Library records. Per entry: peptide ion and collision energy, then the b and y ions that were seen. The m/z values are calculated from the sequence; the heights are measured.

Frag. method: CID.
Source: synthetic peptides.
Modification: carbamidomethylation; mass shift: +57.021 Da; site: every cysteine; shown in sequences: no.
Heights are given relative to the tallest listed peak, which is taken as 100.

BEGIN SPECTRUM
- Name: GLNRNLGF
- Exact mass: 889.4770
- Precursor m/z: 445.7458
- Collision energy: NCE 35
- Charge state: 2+
      m/z      相対強度        帰属
=============================
  668.384       100        b6
  725.405        79        b7
  223.108        68        y2
  166.086        62        y1
  720.379        46        y6
  363.206        22    b7(2+)
  555.300        17        b5
  417.235        14    y7(2+)
  171.113        12        b2
  336.192         9        y3
  606.336         7        y5
  360.693         6    y6(2+)
  285.156         3        b3
  334.696         2    b6(2+)
  278.154         1    b5(2+)
END SPECTRUM

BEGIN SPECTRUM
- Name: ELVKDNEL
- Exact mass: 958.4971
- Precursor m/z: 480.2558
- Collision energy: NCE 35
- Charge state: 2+
      m/z      相対強度        帰属
=============================
  618.309       100        y5
  414.709        40    b7(2+)
  717.378        38        y6
  243.134        31        b2
  359.193        27    y6(2+)
  828.410        27        b7
  490.214        16        y4
  261.145        13        y2
  342.202        11        b3
  375.187         9        y3
  415.735         9    y7(2+)
  470.297         4        b4
  699.367         4        b6
  830.462         4        y7
END SPECTRUM

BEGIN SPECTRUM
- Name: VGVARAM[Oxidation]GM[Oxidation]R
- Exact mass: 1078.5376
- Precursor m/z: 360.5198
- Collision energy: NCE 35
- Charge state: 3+
      m/z      相対強度        帰属
=============================
  490.742       100    y9(2+)
  462.231        49    y8(2+)
  412.697        28    y7(2+)
  157.097         4        b2
  377.178         2    y6(2+)
  256.166         1        b3
END SPECTRUM

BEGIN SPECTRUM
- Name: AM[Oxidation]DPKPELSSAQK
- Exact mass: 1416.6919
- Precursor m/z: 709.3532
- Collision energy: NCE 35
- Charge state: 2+
      m/z      相対強度        帰属
=============================
  542.803       100   y10(2+)
  859.452        81        y8
 1084.600        60       y10
  334.107        18        b3
 1271.594         9       b12
  633.357         7        y6
  520.273         6        y5
  600.317         6   y11(2+)
 1143.535         6       b11
  898.434         4        b8
 1199.627         4       y11
  219.080         3        b2
  430.230         3    y8(2+)
  433.241         3        y4
  494.277         3    y9(2+)
  673.835         3   y12(2+)
  785.350         3        b7
  985.466         3        b9
  987.547         3        y9
  346.208         1        y3
  559.254         1        b5
  636.300         1   b12(2+)
 1072.498         1       b10
END SPECTRUM

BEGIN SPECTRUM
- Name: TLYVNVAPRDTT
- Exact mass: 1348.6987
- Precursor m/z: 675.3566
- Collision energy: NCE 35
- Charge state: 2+
      m/z      相対強度        帰属
=============================
  589.294       100        y5
  660.331        58        y6
  615.828        46   b11(2+)
  761.419        38        b7
  873.442        38        y8
  568.291        26   y10(2+)
  690.382        24        b6
  972.511        16        y9
  378.202        14        b3
  759.400        14        y7
 1135.574        14       y10
  477.271        10        b4
  591.314        10        b5
  624.833        10   y11(2+)
  437.225         8    y8(2+)
  492.241         8        y4
  215.139         4        b2
  221.113         4        y2
  486.759         4    y9(2+)
  565.304         4   b10(2+)
 1129.600         4       b10
  858.472         2        b8
END SPECTRUM

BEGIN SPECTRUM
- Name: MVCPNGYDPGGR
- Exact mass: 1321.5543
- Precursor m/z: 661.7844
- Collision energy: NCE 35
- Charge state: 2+
      m/z      相対強度        帰属
=============================
  546.730       100   y10(2+)
  932.422        88        y9
  386.215        50        y4
  391.147        35        b3
  937.354        31        b8
 1092.453        13       y10
  501.242         9        y5
  822.327         6        b7
  721.326         4        y7
  231.116         3        b2
  466.715         2    y9(2+)
  596.264         2   y11(2+)
  602.242         2        b5
  835.369         2        y8
END SPECTRUM